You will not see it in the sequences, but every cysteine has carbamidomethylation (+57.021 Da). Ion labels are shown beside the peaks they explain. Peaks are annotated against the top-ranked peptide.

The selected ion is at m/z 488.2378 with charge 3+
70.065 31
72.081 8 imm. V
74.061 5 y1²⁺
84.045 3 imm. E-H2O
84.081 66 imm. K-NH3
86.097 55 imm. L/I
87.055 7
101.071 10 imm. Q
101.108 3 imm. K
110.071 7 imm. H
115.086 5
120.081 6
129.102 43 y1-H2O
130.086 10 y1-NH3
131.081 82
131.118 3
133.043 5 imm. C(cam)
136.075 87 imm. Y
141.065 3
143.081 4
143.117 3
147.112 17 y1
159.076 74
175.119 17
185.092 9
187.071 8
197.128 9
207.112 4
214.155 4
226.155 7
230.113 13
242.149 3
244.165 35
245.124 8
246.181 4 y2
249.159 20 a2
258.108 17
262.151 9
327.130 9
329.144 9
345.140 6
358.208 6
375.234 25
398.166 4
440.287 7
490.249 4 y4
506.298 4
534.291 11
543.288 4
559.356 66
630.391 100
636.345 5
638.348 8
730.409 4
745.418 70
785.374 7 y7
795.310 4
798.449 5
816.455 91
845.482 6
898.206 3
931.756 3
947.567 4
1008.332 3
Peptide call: YLQLCGTHDEVK
Confidence: high, 90%
Modifications: only the fixed ones | Chemical formula: C63H99N17O21S | Calculated monoisotopic mass: 1461.6922 Da | Error: -0.4 ppm | Backbone bonds with an ion: 4 of 11 | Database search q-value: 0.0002 | Neutral mass: 1461.692 Da
Probable co-eluting peptide: SAADAAILSR/2 at m/z 487.77, with b2 159.076, y1 175.119, b3 230.113, y2 262.151, b4 345.140, y3 375.234, y5 559.356, y6 630.391, y7 745.418, y8 816.455

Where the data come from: Sample organism: Schistosoma mansoni. Conditions of this sample: material: esophageal fragment of adult worm; time: adult, 45 days after mouse infection. Digested with trypsin. Note that the instrument was Q Exactive HF.